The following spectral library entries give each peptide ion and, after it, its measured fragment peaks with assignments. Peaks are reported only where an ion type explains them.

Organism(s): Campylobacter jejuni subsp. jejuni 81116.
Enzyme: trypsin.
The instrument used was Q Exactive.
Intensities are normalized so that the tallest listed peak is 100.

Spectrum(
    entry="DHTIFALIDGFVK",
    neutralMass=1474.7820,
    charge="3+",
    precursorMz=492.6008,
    peak_list=[(110.071, 36, "imm(H)"), (120.081, 100, "imm(F)"), (130.084, 14, "y1-NH3+"), (147.113, 25, "y1+"), (205.097, 8, "internal GF"), (225.097, 5, "a2+"), (239.114, 6, "internal HT"), (246.182, 23, "y2+"), (253.092, 40, "b2+"), (286.139, 14, "internal IDG"), (320.124, 34, "internal DGF"), (336.131, 30, "b3-H2O+"), (354.139, 43, "b3+"), (393.250, 6, "y3+"), (419.192, 5, "internal DGFV"), (433.208, 7, "internal IDGF"), (439.229, 5, "a4+"), (467.223, 19, "b4+"), (565.300, 44, "y5+"), (614.291, 18, "b5+"), (667.320, 13, "b6-H2O+"), (678.383, 37, "y6+"), (685.332, 34, "b6+")]
)
Assignment confidence: near certain, 99%

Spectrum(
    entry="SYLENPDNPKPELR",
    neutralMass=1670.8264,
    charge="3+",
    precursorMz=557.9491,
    peak_list=[(102.055, 7, "imm(E)"), (136.076, 32, "imm(Y)"), (223.107, 100, "a2+"), (251.102, 21, "b2+"), (288.202, 20, "y2+"), (327.130, 13, "internal NPD"), (357.178, 3, "internal LEN"), (364.188, 2, "b3+"), (370.227, 3, "y6++"), (427.248, 6, "y7++"), (441.171, 2, "internal NPDN"), (484.763, 3, "y8++"), (514.298, 32, "y4+"), (533.288, 38, "y9++"), (581.794, 4, "y10-NH3++"), (590.310, 12, "y10++"), (645.823, 6, "y11-H2O++"), (654.830, 8, "y11++"), (739.443, 35, "y6+"), (836.459, 6, "y7-NH3+"), (853.489, 15, "y7+"), (951.493, 3, "y8-NH3+"), (968.514, 6, "y8+"), (1048.549, 2, "y9-NH3+"), (1065.568, 17, "y9+"), (1179.607, 2, "y10+")]
)
Assignment confidence: near certain, 99%

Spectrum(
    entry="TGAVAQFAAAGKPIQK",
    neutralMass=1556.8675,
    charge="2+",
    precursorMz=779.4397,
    peak_list=[(120.081, 11, "imm(F)"), (147.111, 26, "y1+"), (159.078, 54, "b2+"), (230.113, 100, "b3+"), (242.150, 3, "internal IQ"), (258.147, 23, "y2-NH3+"), (271.141, 3, "internal AAAG"), (275.169, 16, "y2+"), (290.148, 12, "internal FAA"), (299.172, 12, "internal VAQ"), (311.171, 6, "b4-H2O+"), (329.181, 27, "b4+"), (339.202, 18, "internal PIQ"), (347.171, 9, "internal AQF"), (361.186, 4, "internal FAAA"), (382.208, 13, "b5-H2O+"), (400.216, 16, "b5+"), (418.208, 10, "internal AQFA"), (467.296, 7, "y4-H2O+"), (485.308, 83, "y4+"), (510.265, 9, "b6-H2O+"), (528.280, 6, "b6+"), (613.406, 10, "y5+"), (670.420, 29, "y6+"), (741.463, 27, "y7+"), (812.502, 32, "y8+"), (883.537, 45, "y9+"), (1030.605, 44, "y10+"), (1141.639, 15, "y11-NH3+"), (1158.661, 19, "y11+"), (1229.703, 36, "y12+")]
)
Assignment confidence: near certain, 99%

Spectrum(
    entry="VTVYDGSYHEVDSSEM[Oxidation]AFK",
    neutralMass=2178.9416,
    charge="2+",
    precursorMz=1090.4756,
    peak_list=[(110.071, 37, "imm(H)"), (120.081, 43, "imm(F)"), (129.102, 74, "y1-H2O+"), (136.076, 42, "imm(Y)"), (147.113, 52, "y1+"), (173.126, 42, "a2+"), (183.113, 34, "b2-H2O+"), (201.123, 40, "b2+"), (282.181, 59, "b3-H2O+"), (294.181, 57, "y2+"), (300.192, 16, "b3+"), (365.219, 25, "y3+"), (801.844, 34, "y14++"), (1058.486, 100, "parent-CH4SO++"), (1151.482, 23, "b10+"), (1158.510, 31, "y10+"), (1231.565, 46, "y11-CH4SO+"), (1250.561, 22, "b11+"), (1295.559, 34, "y11+")]
)
Assignment confidence: near certain, 99%